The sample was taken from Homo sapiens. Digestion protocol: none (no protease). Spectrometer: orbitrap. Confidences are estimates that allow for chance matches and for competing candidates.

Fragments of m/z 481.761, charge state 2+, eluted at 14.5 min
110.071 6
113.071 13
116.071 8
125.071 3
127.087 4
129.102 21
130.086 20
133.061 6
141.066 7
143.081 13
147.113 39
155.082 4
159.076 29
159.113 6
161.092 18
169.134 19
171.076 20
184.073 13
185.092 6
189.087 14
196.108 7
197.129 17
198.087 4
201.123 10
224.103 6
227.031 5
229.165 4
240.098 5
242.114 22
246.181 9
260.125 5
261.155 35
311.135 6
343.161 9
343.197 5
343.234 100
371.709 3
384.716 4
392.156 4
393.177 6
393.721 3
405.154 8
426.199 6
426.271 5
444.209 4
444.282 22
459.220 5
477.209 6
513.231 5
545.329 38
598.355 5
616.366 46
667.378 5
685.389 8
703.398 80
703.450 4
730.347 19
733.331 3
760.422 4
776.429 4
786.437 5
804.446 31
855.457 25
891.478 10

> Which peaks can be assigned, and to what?
y3 = 343.234, y7 = 703.398, y6 = 616.366, y1 = 147.113, y5 = 545.329, y8 = 804.446, b2 = 159.076, y4 = 444.282, b3-H2O = 242.114, y1-H2O = 129.102, internal ST-H2O = 171.076, y1-NH3 = 130.086, internal PV-CO = 169.134, internal ST-CO = 161.092, internal PV = 197.129, internal ST = 189.087, y9 = 891.478, y2 = 246.181, y7-H2O = 685.389, b2-H2O = 141.066, b3 = 260.125, y6-H2O = 598.355, y7-H2O++ = 343.197, y4-H2O = 426.271, y8-H2O = 786.437, y8-H2O++ = 393.721

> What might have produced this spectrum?
ASTSATTPVK [0.99]

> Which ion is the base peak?
mz=343.234; ion=y3; description=the last 3 residues (PVK), charge 1+

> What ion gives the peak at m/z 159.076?
The peak at m/z 159.076 is the ion b2, which here means the first 2 residues (AS), charge 1+.

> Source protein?
Sciellin (SCEL, O95171), residues 148 to 157.